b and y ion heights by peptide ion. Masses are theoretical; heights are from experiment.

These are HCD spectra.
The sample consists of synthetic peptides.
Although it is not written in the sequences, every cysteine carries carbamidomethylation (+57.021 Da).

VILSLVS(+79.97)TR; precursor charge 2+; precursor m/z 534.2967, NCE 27
175.119 = 60 y1
213.160 = 970 b2
276.167 = 120 y2
326.244 = 140 b3
328.162 = 30 y5 2+
413.276 = 100 b4
428.220 = 120 y7 2+
443.165 = 100 y3
526.360 = 30 b5
542.233 = 100 y4
655.317 = 170 y5
742.349 = 610 y6
855.434 = 1000 y7
968.518 = 40 y8

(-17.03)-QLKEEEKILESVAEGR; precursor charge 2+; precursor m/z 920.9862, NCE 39
175.119 = 230 y1
225.123 = 50 b2
232.140 = 640 y2
353.218 = 160 b3
361.183 = 110 y3
432.220 = 250 y4
482.261 = 720 b4
531.289 = 130 y5
551.317 = 10 y10 2+
611.304 = 290 b5
618.321 = 630 y6
740.346 = 100 b6
747.363 = 420 y7
808.928 = 20 y14 2+
860.447 = 1000 y8
868.441 = 110 b7
973.531 = 760 y9
981.525 = 80 b8
1094.609 = 30 b9
1101.626 = 450 y10
1223.652 = 20 b10
1230.669 = 290 y11
1359.711 = 230 y12
1488.754 = 130 y13

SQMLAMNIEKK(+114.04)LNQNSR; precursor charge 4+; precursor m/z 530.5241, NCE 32
175.119 = 140 y1
216.098 = 860 b2
262.151 = 100 y2
347.138 = 160 b3
376.194 = 180 y3
504.252 = 200 y4
551.310 = 270 y8 2+
553.958 = 60 y13 3+
615.831 = 400 y9 2+
618.295 = 460 y5
672.373 = 420 y10 2+
729.395 = 700 y11 2+
731.379 = 310 y6
794.915 = 460 y12 2+
830.433 = 1000 y13 2+
886.975 = 250 y14 2+
929.469 = 60 b15 2+
973.517 = 250 y7
1101.612 = 140 y8
1230.655 = 90 y9

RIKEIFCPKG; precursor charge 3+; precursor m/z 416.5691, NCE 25
199.647 = 20 b3 2+
204.134 = 90 y2
264.169 = 350 b4 2+
270.192 = 160 b2
301.187 = 660 y3
304.647 = 170 y5 2+
320.711 = 460 b5 2+
361.189 = 80 y6 2+
394.245 = 150 b6 2+
398.287 = 380 b3
461.218 = 480 y4
474.260 = 280 b7 2+
489.758 = 20 y8 2+
522.787 = 200 b8 2+
527.330 = 490 b4
586.834 = 40 b9 2+
608.286 = 1000 y5
640.414 = 140 b5
721.370 = 260 y6
787.482 = 40 b6
850.413 = 60 y7
947.513 = 40 b7
978.508 = 20 y8

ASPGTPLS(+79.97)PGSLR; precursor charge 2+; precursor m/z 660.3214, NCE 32
159.076 = 150 b2
175.119 = 440 y1
256.129 = 840 b3
288.203 = 50 y2
313.151 = 50 b4
453.726 = 620 y8 2+
504.250 = 140 y9 2+
529.309 = 1000 y5
581.287 = 720 y11 2+
624.803 = 60 y12 2+
696.308 = 150 y6
906.444 = 940 y8
1007.492 = 70 y9
1064.514 = 120 y10
1161.566 = 60 y11

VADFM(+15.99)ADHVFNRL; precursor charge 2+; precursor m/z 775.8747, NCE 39
132.102 = 40 y1
171.113 = 300 b2
286.140 = 610 b3
288.203 = 90 y2
393.224 = 100 y6 2+
402.246 = 170 y3
433.208 = 40 b4
450.738 = 40 y7 2+
486.257 = 60 y8 2+
549.314 = 560 y4
559.774 = 50 y9 2+
633.308 = 30 y10 2+
648.383 = 380 y5
785.442 = 1000 y6
900.469 = 250 y7
903.367 = 30 b8
971.506 = 350 y8

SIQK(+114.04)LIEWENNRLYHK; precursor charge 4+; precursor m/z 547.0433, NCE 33
147.113 = 230 y1
201.123 = 350 b2
284.172 = 220 y2
329.182 = 90 b3
342.706 = 30 b5 2+
447.235 = 60 y3
472.757 = 140 y7 2+
537.278 = 290 y8 2+
560.319 = 30 y4
571.320 = 130 b4
619.664 = 50 y13 3+
630.318 = 690 y9 2+
678.351 = 110 b10 2+
684.404 = 370 b5
694.839 = 1000 y10 2+
751.381 = 430 y11 2+
797.488 = 40 b6
807.923 = 220 y12 2+
813.423 = 60 b12 2+
830.463 = 40 y6
928.992 = 40 y13 2+
944.506 = 120 y7
1073.549 = 90 y8
1259.628 = 40 y9

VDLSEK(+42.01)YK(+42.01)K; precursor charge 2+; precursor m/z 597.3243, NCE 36
147.113 = 180 y1
215.103 = 650 b2
317.218 = 1000 y2
325.697 = 20 y4 2+
328.187 = 60 b3
415.219 = 20 b4
433.735 = 20 y6 2+
480.282 = 730 y3
650.387 = 540 y4
779.430 = 330 y5
866.462 = 910 y6
979.546 = 210 y7
1094.573 = 290 y8

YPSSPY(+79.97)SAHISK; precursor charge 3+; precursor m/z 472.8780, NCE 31
147.113 = 60 y1
234.145 = 190 y2
242.648 = 40 y4 2+
261.123 = 60 b2
347.229 = 90 y3
348.155 = 10 b3
435.187 = 20 b4
443.197 = 20 y7 2+
484.288 = 60 y4
491.723 = 1000 y8 2+
532.240 = 10 b5
535.239 = 240 y9 2+
555.325 = 30 y5
578.755 = 60 y10 2+
627.282 = 120 y11 2+
642.357 = 80 y6
885.387 = 60 y7
982.439 = 210 y8
1069.471 = 50 y9
1156.503 = 40 y10

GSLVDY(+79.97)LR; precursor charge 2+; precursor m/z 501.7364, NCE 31
145.061 = 30 b2
175.119 = 60 y1
258.145 = 120 b3
288.203 = 40 y2
357.213 = 10 b4
373.168 = 40 y5 2+
429.710 = 20 y6 2+
531.233 = 170 y3
646.260 = 1000 y4
745.328 = 820 y5
858.412 = 90 y6

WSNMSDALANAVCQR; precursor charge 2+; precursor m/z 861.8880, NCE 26
175.119 = 70 y1
274.119 = 50 b2
303.178 = 100 y2
388.162 = 260 b3
463.208 = 480 y3
519.202 = 120 b4
562.277 = 280 y4
606.234 = 50 b5
633.314 = 260 y5
721.261 = 60 b6
747.357 = 470 y6
792.298 = 50 b7
818.394 = 1000 y7
905.382 = 140 b8
931.478 = 490 y8
1002.515 = 250 y9
1117.542 = 320 y10
1204.574 = 560 y11
1335.614 = 70 y12
1449.657 = 50 y13

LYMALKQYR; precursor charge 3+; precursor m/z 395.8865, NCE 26
175.119 = 50 y1
277.155 = 90 b2
297.672 = 60 y4 2+
338.182 = 60 y2
354.214 = 150 y5 2+
389.732 = 420 y6 2+
455.252 = 1000 y7 2+
466.241 = 300 y3
479.232 = 10 b4
536.784 = 810 y8 2+
594.336 = 410 y4
707.420 = 310 y5
778.457 = 520 y6
909.497 = 60 y7

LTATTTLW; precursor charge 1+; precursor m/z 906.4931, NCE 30
205.097 = 977 y1
215.139 = 1000 b2
318.181 = 477 y2
387.224 = 591 b4
488.271 = 386 b5
589.319 = 318 b6

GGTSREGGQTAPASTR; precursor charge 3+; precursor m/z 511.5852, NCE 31
175.119 = 40 y1
266.148 = 310 y5 2+
301.666 = 30 y6 2+
363.199 = 50 y3
415.691 = 20 b9 2+
434.236 = 80 y4
459.231 = 30 b5
466.215 = 50 b10 2+
531.289 = 1000 y5
588.274 = 20 b6
602.326 = 110 y6
659.329 = 40 y13 2+
702.317 = 30 b8
703.373 = 70 y7
709.853 = 20 y14 2+
830.375 = 70 b9
931.423 = 40 b10
1002.460 = 80 b11